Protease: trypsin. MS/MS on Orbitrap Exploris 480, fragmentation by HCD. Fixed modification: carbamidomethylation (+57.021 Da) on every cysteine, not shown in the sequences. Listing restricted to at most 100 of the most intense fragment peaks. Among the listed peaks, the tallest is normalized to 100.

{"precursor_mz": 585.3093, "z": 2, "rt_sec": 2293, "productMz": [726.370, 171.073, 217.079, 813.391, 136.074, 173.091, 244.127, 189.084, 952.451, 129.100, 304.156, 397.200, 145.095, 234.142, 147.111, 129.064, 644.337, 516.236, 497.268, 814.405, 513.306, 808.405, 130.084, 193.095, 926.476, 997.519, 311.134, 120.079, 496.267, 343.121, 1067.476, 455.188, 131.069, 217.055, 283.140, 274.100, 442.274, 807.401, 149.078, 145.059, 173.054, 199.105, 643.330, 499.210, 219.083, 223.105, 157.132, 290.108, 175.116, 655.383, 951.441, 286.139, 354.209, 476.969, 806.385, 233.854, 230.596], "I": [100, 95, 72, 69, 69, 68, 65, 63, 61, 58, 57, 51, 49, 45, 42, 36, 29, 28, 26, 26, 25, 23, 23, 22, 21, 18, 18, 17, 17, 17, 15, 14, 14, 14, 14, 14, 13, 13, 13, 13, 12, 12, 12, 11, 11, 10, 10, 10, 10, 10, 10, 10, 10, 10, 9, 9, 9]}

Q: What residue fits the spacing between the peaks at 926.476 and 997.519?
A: Here the gap is 71.043, a match for alanine (A) with its residue mass of 71.037.

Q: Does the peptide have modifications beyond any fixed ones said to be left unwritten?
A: Modifications to report: none.

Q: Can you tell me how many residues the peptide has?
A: Number of residues: 11.

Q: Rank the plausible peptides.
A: TAALSPIPDER, confident, 99%

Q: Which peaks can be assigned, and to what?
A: 175.116: y1 | 304.156: y2 | 516.236: y4 | 726.370: y6 | 813.391: y7 | 926.476: y8 | 997.519: y9 | 173.091: b2 | 244.127: b3 | 499.210: y4-17 | 145.095: a2